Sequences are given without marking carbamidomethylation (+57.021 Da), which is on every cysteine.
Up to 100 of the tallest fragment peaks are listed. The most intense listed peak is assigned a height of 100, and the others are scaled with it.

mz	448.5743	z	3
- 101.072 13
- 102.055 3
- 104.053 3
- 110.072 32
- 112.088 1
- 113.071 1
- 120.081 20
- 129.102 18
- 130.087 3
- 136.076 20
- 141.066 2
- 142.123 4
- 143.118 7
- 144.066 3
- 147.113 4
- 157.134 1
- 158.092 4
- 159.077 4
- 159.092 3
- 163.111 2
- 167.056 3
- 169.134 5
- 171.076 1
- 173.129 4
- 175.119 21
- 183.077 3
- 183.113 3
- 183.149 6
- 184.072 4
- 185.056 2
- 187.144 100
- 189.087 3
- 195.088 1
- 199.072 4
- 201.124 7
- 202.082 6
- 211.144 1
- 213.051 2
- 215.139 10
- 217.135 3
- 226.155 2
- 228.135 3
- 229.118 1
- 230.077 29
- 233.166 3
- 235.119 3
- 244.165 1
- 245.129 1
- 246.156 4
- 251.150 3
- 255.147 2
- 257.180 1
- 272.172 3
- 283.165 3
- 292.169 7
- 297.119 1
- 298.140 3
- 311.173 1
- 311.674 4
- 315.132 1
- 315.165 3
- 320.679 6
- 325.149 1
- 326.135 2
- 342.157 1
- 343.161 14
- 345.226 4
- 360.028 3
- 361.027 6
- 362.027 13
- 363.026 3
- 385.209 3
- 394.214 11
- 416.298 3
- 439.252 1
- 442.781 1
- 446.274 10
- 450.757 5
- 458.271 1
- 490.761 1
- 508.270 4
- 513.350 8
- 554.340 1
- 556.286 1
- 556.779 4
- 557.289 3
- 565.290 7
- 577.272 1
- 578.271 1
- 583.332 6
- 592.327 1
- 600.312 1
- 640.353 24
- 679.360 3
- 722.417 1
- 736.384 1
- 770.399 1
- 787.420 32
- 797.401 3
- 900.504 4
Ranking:
1. TLNDIFGHTVAR | confident
Elemental formula: C59H94N18O18
Calculated mass: 1342.6993 Da
Error: +1.3 ppm
Matched intensity: 65%
Bond coverage: 10 of 11
Protein's organism: Myxococcus xanthus
Neutral mass: 1342.701 Da
Stretches of unproven order: T1-L2
Labelled peaks:
110.072 → immonium H
112.088 → immonium R-NH3
120.081 → immonium F
158.092 → y(1)-NH3
173.129 → internal TV-CO
175.119 → y(1)
183.113 → internal TV-H2O
187.144 → a(2)
195.088 → internal GH
201.124 → internal TV
202.082 → internal ND-CO
215.139 → b(2)
228.135 → internal LN
229.118 → internal DI
230.077 → internal ND
246.156 → y(2)
283.165 → y(5)-H2O^2
292.169 → y(5)^2
311.173 → b(3)-H2O
311.674 → y(6)-H2O^2
320.679 → y(6)^2
342.157 → internal FGH
343.161 → internal LND
345.226 → y(3)
385.209 → y(7)-H2O^2
394.214 → y(7)^2
446.274 → y(4)
450.757 → y(8)^2
508.270 → y(9)^2
556.286 → y(10)-H2O^2
556.779 → y(10)-NH3^2
557.289 → b(5)
565.290 → y(10)^2
583.332 → y(5)
640.353 → y(6)
770.399 → y(7)-NH3
787.420 → y(7)
900.504 → y(8)

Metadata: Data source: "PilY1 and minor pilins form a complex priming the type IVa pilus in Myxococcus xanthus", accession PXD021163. The origin of the sample is Myxococcus xanthus DK 1622. Sample details: strain: DK1622 derivative. Peptides were generated by digestion with trypsin. Instrument used: Q Exactive.